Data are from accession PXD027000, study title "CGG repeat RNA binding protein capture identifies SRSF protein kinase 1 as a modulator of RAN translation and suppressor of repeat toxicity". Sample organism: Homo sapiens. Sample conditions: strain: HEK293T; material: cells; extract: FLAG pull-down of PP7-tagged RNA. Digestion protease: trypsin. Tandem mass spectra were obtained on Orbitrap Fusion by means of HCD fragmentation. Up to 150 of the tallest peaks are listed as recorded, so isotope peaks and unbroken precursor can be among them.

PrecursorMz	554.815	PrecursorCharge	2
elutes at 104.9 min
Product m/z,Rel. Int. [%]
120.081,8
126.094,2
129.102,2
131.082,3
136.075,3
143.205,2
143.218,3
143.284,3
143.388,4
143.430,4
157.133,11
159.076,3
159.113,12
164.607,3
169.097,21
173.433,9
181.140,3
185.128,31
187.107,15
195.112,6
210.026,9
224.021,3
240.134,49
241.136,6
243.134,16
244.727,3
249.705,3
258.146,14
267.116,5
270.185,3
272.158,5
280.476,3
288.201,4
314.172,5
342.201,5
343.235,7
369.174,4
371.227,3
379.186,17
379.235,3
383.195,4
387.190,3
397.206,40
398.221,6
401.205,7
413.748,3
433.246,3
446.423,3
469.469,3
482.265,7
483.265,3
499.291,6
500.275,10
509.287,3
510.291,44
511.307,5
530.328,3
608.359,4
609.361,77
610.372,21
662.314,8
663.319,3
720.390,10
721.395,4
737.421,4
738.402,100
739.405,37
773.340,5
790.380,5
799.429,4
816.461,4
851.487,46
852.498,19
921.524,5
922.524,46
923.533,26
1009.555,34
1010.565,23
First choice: VSALEVLPDR[+10.0083]
Confidence: 99%
Mods: a heavy SILAC label on R10
Theoretical neutral mass: 1107.6163 Da
Share of listed intensity explained: 74%
Bonds covered: 8 of 9
Species: Homo sapiens
Neutral mass: 1107.615 Da
Marked peaks:
738.402,y6
609.361,y5
240.134,b3-H2O
851.487,y7
922.524,y8
510.291,y4
397.206,y3
739.405,y6 iso1
1009.555,y9
185.128,y1
923.533,y8 iso1
1010.565,y9 iso1
169.097,b2-H2O
243.134,internal LE
187.107,b2
258.146,b3
159.113,a2
720.390,y6-H2O
500.275,b5
482.265,b5-H2O
343.235,a4
401.205,internal SALE
241.136,b3-H2O iso1
314.172,internal ALE
272.158,internal SAL
342.201,internal LEV
721.395,y6-H2O iso1
371.227,b4
131.082,internal SA-CO
159.076,internal SA
483.265,b5-H2O iso1